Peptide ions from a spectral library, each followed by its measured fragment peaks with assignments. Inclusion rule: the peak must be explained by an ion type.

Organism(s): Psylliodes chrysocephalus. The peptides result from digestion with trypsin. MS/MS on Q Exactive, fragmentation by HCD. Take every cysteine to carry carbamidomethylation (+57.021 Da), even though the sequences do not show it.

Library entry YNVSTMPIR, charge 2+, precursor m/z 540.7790
86.097 100 L/I immonium
136.076 47 Y immonium
175.119 16 y1
261.089 7 b2-NH3
278.113 37 b2
385.256 9 y3
516.294 4 y4
532.260 5 p-NH3 2+
617.344 11 y5
704.376 31 y6
803.445 18 y7
Probability correct: 99%

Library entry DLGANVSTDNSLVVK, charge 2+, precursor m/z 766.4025
129.102 28 y1-H2O
130.086 10 y1-NH3
143.118 27 int(LG-CO)
147.113 16 y1
171.112 4 int(LG)
186.087 4 int(AN)
186.123 13 int(NV-CO)
201.123 52 a2
214.118 8 int(NV)
229.118 28 b2
243.108 19 int(GAN)
246.181 10 y2
286.139 62 b3
345.249 10 y3
357.177 18 b4
454.190 15 b5-NH3
471.219 15 b5
553.257 8 b6-NH3
570.288 24 b6
774.434 10 y7
875.483 25 y8
962.515 100 y9
1061.577 24 y10
1175.625 30 y11
1303.679 13 y13
Probability correct: 99%